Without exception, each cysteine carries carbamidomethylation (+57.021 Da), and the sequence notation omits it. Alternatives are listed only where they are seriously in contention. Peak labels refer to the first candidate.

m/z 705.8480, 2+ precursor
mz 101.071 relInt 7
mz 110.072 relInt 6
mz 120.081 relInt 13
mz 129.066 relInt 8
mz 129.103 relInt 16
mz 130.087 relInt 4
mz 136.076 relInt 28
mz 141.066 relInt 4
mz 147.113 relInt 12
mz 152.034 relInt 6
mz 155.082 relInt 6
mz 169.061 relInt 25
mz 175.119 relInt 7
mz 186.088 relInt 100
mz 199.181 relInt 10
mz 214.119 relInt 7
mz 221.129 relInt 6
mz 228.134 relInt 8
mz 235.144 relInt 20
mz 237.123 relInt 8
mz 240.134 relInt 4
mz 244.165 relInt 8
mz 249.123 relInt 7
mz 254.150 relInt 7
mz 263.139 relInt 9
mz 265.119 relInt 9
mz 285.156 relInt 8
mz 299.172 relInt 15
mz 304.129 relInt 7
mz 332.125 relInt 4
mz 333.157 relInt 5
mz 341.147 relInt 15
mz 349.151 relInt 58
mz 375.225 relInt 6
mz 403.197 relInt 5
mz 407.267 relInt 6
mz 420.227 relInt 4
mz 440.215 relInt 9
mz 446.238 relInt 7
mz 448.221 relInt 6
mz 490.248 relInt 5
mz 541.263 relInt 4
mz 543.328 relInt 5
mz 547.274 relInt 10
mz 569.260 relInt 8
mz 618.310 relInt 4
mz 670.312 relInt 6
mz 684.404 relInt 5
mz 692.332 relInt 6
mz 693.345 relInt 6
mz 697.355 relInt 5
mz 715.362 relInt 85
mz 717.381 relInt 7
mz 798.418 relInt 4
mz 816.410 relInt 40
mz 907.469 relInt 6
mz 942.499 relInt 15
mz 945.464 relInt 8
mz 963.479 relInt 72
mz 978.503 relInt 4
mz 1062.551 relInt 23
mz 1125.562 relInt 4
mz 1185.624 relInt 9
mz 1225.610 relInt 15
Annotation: 147.113 -> y1 | 375.225 -> y3 | 490.248 -> y4 | 547.274 -> y5 | 618.310 -> y6 | 715.362 -> y7 | 816.410 -> y8 | 963.479 -> y9 | 1062.551 -> y10 | 1225.610 -> y11 | 186.088 -> b2 | 349.151 -> b3 | 448.221 -> b4 | 129.103 -> y1-H2O | 130.087 -> y1-NH3 | 697.355 -> y7-H2O | 945.464 -> y9-H2O | 169.061 -> b2-NH3 | 332.125 -> b3-NH3 | 420.227 -> a4 | 129.066 -> int(AG) | 221.129 -> int(FT-CO) | 235.144 -> int(YV-CO) | 249.123 -> int(FT) | 263.139 -> int(YV) | 341.147 -> int(PAGD) | 440.215 -> int(PAGDV) | 569.260 -> int(PAGDVE) | 101.071 -> imm. Q | 120.081 -> imm. F | 136.076 -> imm. Y
Peptide call: GQYVFTPAGDVEK
Match confidence: secure, 99%
PTMs: none
Chemical formula: C64H95N15O21
Precursor error: -0.9 ppm
Explained intensity: 74%
Cleavages seen: 10 of 12
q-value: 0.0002
Observed mass: 1409.681 Da
Order taken from the database: G1-Q2, V11-E12

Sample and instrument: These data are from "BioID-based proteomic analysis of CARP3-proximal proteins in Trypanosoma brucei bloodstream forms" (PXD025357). In terms of species, the sample is from Trypanosoma brucei. Cleaved with trypsin. The peptides were measured on Q Exactive. Note that fragments of known charge are reported as if singly charged.